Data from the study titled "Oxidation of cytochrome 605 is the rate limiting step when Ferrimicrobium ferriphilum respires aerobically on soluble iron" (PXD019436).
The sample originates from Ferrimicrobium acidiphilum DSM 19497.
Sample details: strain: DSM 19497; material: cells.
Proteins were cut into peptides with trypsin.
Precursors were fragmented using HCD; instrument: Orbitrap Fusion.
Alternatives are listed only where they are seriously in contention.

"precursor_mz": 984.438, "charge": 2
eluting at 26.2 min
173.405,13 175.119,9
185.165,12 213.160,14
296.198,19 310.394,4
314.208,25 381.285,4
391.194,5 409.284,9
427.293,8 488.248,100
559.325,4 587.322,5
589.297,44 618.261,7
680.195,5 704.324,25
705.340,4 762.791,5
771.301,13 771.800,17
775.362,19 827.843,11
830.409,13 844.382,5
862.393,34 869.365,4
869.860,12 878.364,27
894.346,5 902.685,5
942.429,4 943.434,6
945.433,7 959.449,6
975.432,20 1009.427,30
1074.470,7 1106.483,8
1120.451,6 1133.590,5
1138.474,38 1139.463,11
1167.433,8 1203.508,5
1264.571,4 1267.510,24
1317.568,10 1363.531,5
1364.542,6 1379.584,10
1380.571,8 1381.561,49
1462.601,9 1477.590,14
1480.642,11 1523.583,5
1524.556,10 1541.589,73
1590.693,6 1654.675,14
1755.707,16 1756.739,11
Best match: LVTLC[Carbamidomethyl]NEEM[Oxidation]SADTPSER (near certain)
Modifications: carbamidomethylation on C5 and oxidation on M9 | Elemental formula: C78H130N22O33S2 | Intensity explained: 88% | Backbone bonds with an ion: 14 of 16 | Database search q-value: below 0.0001 | Species: Ferrimicrobium acidiphilum | Neutral mass: 1966.861 Da
What each peak is:
175.119 y1
185.165 a2
213.160 b2
296.198 b3-18
314.208 b3
391.194 y3
409.284 b4-18
427.293 b4
488.248 y4
559.325 a5
587.322 b5
589.297 y5
704.324 y6
762.791 y13-17(2+)
771.301 y13(2+)
771.800 y13(2+) M+1
775.362 y7
827.843 y14(2+)
830.409 b7
844.382 y8-18
862.393 y8
869.365 y15-18(2+)
869.860 y15-17(2+)
878.364 y15(2+)
942.429 b8-17
945.433 y9-64
959.449 b8
975.432 precursor-18(2+)
1009.427 y9
1074.470 y10-64
1106.483 b9
1120.451 y10-18
1138.474 y10
1203.508 y11-64
1264.571 b11
1267.510 y11
1317.568 y12-64
1363.531 y12-18
1364.542 y12-17
1379.584 b12
1381.561 y12
1477.590 y13-64
1480.642 b13
1523.583 y13-18
1524.556 y13-17
1541.589 y13
1654.675 y14
1755.707 y15